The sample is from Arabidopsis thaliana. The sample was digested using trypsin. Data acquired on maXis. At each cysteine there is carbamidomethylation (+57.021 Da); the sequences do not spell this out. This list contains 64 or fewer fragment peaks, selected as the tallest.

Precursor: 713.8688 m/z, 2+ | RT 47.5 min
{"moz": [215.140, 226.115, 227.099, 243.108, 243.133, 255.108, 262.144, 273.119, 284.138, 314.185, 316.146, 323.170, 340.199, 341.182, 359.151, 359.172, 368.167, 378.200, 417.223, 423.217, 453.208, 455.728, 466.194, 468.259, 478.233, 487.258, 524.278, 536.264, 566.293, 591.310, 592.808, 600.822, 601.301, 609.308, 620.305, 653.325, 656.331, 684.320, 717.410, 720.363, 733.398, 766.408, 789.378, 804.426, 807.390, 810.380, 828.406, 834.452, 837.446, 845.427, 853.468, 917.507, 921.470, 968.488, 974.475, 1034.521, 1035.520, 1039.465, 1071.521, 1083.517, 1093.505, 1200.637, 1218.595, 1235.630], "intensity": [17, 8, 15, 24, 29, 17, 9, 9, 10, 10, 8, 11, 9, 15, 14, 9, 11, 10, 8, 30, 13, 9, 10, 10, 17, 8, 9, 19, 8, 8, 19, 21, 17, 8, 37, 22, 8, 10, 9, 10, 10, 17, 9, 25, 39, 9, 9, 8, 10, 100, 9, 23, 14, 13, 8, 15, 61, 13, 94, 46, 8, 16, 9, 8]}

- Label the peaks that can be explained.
  a2	215.140
b2	243.133
int. PFN	359.172
y7^2	423.217
y4	487.258
y9^2	536.264
y10^2	592.808
y5	601.301
y7-NH3	828.406
y7	845.427
y8	974.475
y9	1071.521

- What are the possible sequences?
  ELLPEPFNSPQR, 99%
Probably co-isolated: AGNVDMALSLYDR (2+), giving b3 243.108, y3 453.208, y4 566.293, y5 653.325, y6 766.408, y7 837.446, y8 968.488, y9 1083.517